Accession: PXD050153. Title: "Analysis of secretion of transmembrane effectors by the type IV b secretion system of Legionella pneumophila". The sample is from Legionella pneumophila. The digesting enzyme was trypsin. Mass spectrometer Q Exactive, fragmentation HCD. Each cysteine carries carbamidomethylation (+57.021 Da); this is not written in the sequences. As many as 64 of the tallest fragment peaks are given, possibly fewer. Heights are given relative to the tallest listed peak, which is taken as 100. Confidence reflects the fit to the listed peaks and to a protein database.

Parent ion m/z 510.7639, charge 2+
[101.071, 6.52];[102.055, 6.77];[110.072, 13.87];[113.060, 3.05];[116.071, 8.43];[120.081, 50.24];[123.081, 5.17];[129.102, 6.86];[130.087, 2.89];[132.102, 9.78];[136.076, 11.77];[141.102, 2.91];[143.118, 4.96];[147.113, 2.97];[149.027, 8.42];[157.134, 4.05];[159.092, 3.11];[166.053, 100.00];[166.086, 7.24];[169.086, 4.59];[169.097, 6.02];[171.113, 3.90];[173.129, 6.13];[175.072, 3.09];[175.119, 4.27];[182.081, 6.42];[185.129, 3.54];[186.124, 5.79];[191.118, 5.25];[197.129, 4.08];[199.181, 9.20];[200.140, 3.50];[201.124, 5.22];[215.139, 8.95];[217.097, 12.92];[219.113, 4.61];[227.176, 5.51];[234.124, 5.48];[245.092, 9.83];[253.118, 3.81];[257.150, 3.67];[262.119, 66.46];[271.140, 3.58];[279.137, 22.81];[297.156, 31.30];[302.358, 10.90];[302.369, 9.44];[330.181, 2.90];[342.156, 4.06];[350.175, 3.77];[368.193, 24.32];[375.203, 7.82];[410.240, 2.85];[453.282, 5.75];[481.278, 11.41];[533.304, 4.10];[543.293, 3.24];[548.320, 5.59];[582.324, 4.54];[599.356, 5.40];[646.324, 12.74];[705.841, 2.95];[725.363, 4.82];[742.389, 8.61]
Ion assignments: y(1) +M[+15.9949] at 166.053; y(2) +L at 279.137; y(3) +A at 350.175; y(6) +PAQ at 646.324; b(2) +FN at 262.119; b(3) +L at 375.203; b(5) +PA at 543.293; b(7) +QA at 742.389; y(1)-CH4SO at 102.055; y(2)-CH4SO at 215.139; y(6)-CH4SO at 582.324; b(2)-NH3 at 245.092; b(7)-NH3 at 725.363; a(2) at 234.124; PA-CO internal at 141.102; AL-CO internal at 157.134; PA internal at 169.097; AL internal at 185.129; AQA internal at 271.140; PAQ internal at 297.156; PAQA internal at 368.193; LPAQ internal at 410.240; PAQAL internal at 481.278; immonium Q at 101.071; immonium F at 120.081
Top candidate: FNLPAQALM[+15.9949]
Estimated confidence: 99%
Modified residues: oxidation on M9; Monoisotopic mass: 1019.5110 Da; Precursor error: +2.2 ppm; Intensity explained: 64%; Bond coverage: 6 of 8; Observed mass: 1019.513 Da; Peptide ends: one end was not made by the enzyme